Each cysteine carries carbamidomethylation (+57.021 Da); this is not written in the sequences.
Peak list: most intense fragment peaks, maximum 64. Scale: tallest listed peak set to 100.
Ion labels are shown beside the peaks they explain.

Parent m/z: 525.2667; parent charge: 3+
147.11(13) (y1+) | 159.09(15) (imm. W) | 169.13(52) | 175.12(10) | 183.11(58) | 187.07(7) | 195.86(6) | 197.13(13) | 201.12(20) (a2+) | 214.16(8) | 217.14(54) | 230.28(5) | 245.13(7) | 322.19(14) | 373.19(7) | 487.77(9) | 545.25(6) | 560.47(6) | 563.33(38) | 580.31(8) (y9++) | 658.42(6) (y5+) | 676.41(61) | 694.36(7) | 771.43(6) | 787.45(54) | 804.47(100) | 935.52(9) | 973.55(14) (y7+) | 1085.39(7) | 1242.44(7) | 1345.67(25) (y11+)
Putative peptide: EVADDAWEELLRK
Estimated probability: 99%
Precursor mass error: -0.1 ppm
Explained intensity: 16%
Backbone bonds with an ion: 5 of 12
Taxon: Caenorhabditis elegans
Order not fixed by the main ion series: E1-V2, A3-D4, D5-A6, W7-E8, E9-R12

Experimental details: The sample is from Caenorhabditis elegans. Recorded for this sample: material: whole worm lysate, RNA bait pulldown; time: gravid adult; medium: NGM plates with E. coli HB101. Protein cleavage by trypsin. Note that the instrument was Q Exactive. Fragment peaks have been charge-reduced to 1+ wherever their charge could be determined.